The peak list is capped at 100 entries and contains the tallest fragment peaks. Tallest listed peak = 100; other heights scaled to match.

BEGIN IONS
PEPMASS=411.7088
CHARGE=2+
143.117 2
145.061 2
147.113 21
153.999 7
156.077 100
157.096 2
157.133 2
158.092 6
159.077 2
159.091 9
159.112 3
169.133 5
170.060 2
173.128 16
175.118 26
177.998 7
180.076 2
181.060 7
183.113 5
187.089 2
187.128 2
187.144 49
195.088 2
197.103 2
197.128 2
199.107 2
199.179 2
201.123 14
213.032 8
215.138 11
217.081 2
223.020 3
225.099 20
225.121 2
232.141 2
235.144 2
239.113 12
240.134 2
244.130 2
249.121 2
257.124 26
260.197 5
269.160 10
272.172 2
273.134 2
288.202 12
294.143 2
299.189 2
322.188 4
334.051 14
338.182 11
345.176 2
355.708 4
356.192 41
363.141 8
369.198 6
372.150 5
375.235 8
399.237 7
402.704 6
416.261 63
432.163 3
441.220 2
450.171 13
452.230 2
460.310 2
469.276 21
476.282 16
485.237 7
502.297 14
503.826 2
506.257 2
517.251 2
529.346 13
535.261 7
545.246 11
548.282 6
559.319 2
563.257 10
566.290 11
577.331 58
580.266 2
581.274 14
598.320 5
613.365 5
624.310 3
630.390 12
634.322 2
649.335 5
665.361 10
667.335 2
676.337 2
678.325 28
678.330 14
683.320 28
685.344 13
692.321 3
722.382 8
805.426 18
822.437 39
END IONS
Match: HSILDTH - secure
Chemical formula: C35H55N11O12
Calculated mass: 821.4032 Da
Bonds covered: 6 of 6
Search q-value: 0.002
Protein match: Arpin (ARPIN, Q7Z6K5)
Location: 47-53
Taxon: Homo sapiens
Precursor neutral mass: 821.403 Da
Termini: one end was not made by the enzyme
Order taken from the database: none
Fragment assignments:
y1	156.077
a2	197.103
b2	225.099
y2-18	239.113
y2	257.124
b3	338.182
y3	372.150
parent-18(2+)	402.704
y4	485.237
b5-18	548.282
b5	566.290
y5	598.320
b6-18	649.335
b6	667.335
y6	685.344

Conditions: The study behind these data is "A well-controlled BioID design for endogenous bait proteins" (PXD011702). Sample from Homo sapiens. The study develops a BioID proximity-labelling design for endogenous p53 in which a T2A-BirA* module is knocked into the TP53 locus and a base editor converts T2A cleavage into a p53-BirA* fusion, giving isogenic control and bait populations. Endogenous-design samples are compared with forced overexpression of p53-BirA* and parental controls by label-free quantification after doxorubicin treatment, in biological triplicate. HCT116 cells, doxorubicin 1 µM and biotin 50 µM for 24 h, RIPA lysis, streptavidin bead enrichment of biotinylated proteins, on-bead trypsin digestion, label-free LC-MS/MS on Q Exactive (HCD). The sample: strain: HCT116; material: cells; treatment: doxorubicin and biotin; dose: doxorubicin 1 µM; biotin 50 µM; time: 24 h; medium: McCoy's 5A with dialyzed FBS; extract: streptavidin enrichment of biotinylated proteins. Proteins were subjected to digestion with trypsin. The instrument used was Q Exactive. Fragments with a clear isotope pattern were recalculated as singly charged ions.